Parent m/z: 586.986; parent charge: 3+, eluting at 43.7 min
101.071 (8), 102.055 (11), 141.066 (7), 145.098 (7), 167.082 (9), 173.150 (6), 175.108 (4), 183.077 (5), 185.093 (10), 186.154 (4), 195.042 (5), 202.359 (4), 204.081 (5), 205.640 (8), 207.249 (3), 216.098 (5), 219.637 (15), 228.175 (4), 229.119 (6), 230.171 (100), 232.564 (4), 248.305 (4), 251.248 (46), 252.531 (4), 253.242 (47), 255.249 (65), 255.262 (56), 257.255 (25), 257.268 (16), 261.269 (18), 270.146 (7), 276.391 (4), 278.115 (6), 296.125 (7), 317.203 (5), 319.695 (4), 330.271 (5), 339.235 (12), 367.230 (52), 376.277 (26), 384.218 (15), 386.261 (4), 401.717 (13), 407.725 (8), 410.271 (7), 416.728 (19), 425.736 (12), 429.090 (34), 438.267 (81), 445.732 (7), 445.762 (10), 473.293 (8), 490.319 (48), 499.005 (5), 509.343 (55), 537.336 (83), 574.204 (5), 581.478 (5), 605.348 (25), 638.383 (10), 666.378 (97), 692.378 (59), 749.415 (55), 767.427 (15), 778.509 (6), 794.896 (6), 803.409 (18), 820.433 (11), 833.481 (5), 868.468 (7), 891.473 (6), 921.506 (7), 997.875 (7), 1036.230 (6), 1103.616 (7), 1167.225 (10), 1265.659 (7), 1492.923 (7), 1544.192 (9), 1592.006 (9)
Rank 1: [+229.1629]-HAVETTAQSDNK[+229.1629]
Reliability: 99%
Next best: none in contention
Modifications: a TMT 6/10/11-plex tag on the N-terminus and a TMT 6/10/11-plex tag on K12; Elemental formula: C68[13C]8H125N19[15N]2O26; Calculated mass: 1757.9314 Da; Matched intensity: 60%; Backbone bonds with an ion: 11 of 11; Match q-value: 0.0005; From protein: H(+)-transporting two-sector ATPase (A0A3Q2CGD3); Position in protein: 553-564; Observed mass: 1757.936 Da; Stretches of unproven order: none
Ions assigned: 101.071 imm. Q, 102.055 imm. E, 216.098 internal-QS, 219.637 b2++, 229.119 internal-VE, 230.171 intact tag, 339.235 a1, 367.230 b1, 376.277 y1, 384.218 b5++, 401.717 y5-H2O++, 410.271 a2, 425.736 b6-H2O++, 438.267 b2, 473.293 y2-NH3, 490.319 y2, 509.343 a3, 537.336 b3, 605.348 y3, 638.383 a4, 666.378 b4, 692.378 y4, 749.415 b5-H2O, 767.427 b5, 803.409 y5-NH3, 820.433 y5, 868.468 b6, 891.473 y6, 921.506 b7-H2O

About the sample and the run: Origin (species): Cyprinodon variegatus. Sample conditions: run type: fraction series; material: liver; sex: male; TMT mix: 5 ethinyl estradiol 100 ng/L pools and 5 solvent control (DMSO) pools; time: 7 days exposure. The digest was prepared with trypsin. The instrument in this experiment was LTQ Orbitrap Elite.